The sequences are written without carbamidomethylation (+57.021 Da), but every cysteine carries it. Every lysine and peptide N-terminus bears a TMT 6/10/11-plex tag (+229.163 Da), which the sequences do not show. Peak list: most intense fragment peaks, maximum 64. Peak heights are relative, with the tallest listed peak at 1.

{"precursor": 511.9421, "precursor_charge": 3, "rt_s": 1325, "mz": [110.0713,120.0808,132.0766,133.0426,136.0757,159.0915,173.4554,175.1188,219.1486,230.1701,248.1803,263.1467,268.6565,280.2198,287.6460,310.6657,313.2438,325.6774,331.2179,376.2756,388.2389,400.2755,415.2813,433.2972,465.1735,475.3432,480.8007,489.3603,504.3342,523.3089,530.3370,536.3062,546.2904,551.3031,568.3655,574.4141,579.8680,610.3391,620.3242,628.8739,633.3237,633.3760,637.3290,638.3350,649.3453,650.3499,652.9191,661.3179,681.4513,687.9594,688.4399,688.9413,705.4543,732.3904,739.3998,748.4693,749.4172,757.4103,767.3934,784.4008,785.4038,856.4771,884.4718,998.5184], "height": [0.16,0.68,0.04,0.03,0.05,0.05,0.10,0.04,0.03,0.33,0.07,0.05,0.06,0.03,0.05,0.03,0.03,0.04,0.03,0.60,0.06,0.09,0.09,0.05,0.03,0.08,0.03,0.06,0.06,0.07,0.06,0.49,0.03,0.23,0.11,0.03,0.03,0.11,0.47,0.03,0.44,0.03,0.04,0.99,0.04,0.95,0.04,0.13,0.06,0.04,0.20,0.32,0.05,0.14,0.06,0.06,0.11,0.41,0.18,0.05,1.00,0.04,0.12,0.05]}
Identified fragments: {"y1": 376.2756, "y2": 536.3062, "y2++": 268.6565, "y3": 650.3499, "y3++": 325.6774, "y4": 749.4172, "b1": 331.2179, "b2": 388.2389, "b3": 551.3031, "b4": 638.3350, "b5": 785.4038, "b6": 884.4718, "b7": 998.5184, "y3-NH3": 633.3237, "y4-NH3": 732.3904, "b4-H2O": 620.3242, "b5-H2O": 767.3934, "a3": 523.3089, "a4": 610.3391, "a5": 757.4103, "a6": 856.4771, "imm(F)": 120.0808, "imm(C(cam))": 133.0426, "imm(Y)": 136.0757, "intact tag": 230.1701}
Best hit: TGYSFVNCK
How sure: 99%
Modified residues: only the fixed ones; Calculated monoisotopic mass: 1532.8063 Da; Error: -1.2 ppm; Intensity explained: 75%; Protein match: Elongation factor Ts, mitochondrial (TSFM, P43897); Protein's organism: Homo sapiens; Stretches of unproven order: none

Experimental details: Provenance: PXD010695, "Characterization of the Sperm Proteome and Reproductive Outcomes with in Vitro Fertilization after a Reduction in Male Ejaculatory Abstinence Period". This one is from Homo sapiens. Sample details: material: sperm from semen; clinical group: normal. The digest was prepared with trypsin. MS instrument: Orbitrap Fusion | fragmentation: HCD.